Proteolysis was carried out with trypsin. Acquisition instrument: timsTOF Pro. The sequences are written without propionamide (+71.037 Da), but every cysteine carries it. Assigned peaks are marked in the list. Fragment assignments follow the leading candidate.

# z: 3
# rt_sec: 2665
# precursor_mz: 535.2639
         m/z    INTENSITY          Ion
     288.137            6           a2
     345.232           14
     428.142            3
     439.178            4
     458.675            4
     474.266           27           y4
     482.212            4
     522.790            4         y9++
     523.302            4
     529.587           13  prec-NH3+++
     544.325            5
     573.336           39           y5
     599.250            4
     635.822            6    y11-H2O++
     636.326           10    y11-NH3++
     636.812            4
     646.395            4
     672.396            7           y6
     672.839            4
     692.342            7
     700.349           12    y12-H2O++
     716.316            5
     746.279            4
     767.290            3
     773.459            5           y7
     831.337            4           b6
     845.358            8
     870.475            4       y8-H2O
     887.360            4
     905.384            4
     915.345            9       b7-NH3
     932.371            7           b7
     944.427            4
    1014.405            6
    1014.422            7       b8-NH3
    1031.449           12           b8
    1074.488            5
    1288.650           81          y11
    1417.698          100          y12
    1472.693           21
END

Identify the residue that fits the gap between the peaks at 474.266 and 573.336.
The gap equals 99.070 and corresponds to valine (V), which has a residue mass of 99.068.

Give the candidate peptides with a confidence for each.
WEEDRDTVVEGLR - 0.99

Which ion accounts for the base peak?
The m/z 1417.698 peak is y12, meaning the last 12 residues (EEDRDTVVEGLR), charge 1+.

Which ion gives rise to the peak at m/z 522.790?
The identity of the m/z 522.790 peak is y9++: the last 9 residues (RDTVVEGLR), charge 2+.

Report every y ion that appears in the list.
y4, y5, y6, y7, y9, y11 and y12.